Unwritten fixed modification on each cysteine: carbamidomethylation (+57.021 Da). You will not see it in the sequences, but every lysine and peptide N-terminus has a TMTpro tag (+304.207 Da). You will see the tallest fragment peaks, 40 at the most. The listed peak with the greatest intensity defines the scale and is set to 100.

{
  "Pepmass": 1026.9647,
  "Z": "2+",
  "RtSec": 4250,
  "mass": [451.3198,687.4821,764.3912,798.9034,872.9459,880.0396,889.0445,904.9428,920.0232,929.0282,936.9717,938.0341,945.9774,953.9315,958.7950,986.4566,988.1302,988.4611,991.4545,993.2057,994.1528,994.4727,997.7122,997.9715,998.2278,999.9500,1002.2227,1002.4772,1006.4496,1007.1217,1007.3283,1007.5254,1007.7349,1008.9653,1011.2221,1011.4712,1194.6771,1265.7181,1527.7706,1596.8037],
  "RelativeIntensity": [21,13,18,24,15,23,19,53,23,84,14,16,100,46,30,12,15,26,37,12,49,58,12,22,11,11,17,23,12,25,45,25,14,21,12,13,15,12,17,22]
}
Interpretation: RIITYNEAM[+15.9949]DS[+79.9663]PDQ
Conf.: fairly confident
Molecular formula: C77[13C]7H135N20[15N]2O33PS
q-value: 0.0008
Protein match: FMR1-interacting protein NUFIP2 (Nufip2, Q5F2E7)
Organism: Mus musculus
Order not fixed by the main ion series: R1-I3, T4-E7, M9-D10, S11-D13
Identified fragments: {"b_13-98^2": 904.9428, "b_13^2": 953.9315, "b_11-98^2": 798.9034, "b_11-98": 1596.8037, "b_10^2": 764.3912, "b_10": 1527.7706, "b_7": 1194.6771, "b_3": 687.4821, "b_8": 1265.7181}

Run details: Sample: Mus musculus. Experimental condition: material: bone marrow-derived macrophages. Proteolysis was carried out with trypsin. Instrument = Orbitrap Eclipse; fragmentation = CID.